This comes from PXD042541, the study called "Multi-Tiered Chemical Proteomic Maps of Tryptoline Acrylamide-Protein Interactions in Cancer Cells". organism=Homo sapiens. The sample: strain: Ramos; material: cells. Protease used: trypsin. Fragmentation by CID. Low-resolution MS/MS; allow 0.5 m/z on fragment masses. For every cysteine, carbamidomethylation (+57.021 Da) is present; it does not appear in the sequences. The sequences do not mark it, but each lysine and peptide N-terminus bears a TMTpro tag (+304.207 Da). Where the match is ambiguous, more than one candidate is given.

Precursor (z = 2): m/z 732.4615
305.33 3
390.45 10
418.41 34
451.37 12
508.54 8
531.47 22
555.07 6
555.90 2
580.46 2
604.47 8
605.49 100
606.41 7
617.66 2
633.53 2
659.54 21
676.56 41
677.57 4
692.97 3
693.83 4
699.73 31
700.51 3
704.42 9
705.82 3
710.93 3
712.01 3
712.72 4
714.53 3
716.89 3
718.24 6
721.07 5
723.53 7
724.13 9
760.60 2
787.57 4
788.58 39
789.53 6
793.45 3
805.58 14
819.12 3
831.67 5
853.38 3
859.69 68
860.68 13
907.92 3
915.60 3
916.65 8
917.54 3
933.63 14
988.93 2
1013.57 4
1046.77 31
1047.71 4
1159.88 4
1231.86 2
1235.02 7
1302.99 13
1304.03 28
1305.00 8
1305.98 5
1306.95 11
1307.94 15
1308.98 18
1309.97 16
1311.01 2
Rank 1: LLQEAPGK
Estimated confidence: 99%
Formula: C54[13C]14H116N12[15N]4O18
Theoretical neutral mass: 1462.9005 Da
Explained intensity: 65%
Bond coverage: 7 of 7
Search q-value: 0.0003
Protein: DNA-directed RNA polymerase, mitochondrial (POLRMT, O00411)
Neutral mass: 1462.908 Da
Peak identities: 390.45: a1 | 418.41: b1 | 451.37: y1 | 508.54: y2 | 531.47: b2 | 605.49: y3 | 606.41: y3+i | 659.54: b3 | 676.56: y4 | 677.57: y4+i | 723.53: prec-H2O^2 | 760.60: a4 | 787.57: y5-H2O | 788.58: b4 | 789.53: b4+i | 805.58: y5 | 831.67: a5 | 859.69: b5 | 860.68: b5+i | 915.60: y6-H2O | 916.65: y6-NH3 | 917.54: y6-NH3+i | 933.63: y6 | 1013.57: b7 | 1046.77: y7 | 1047.71: y7+i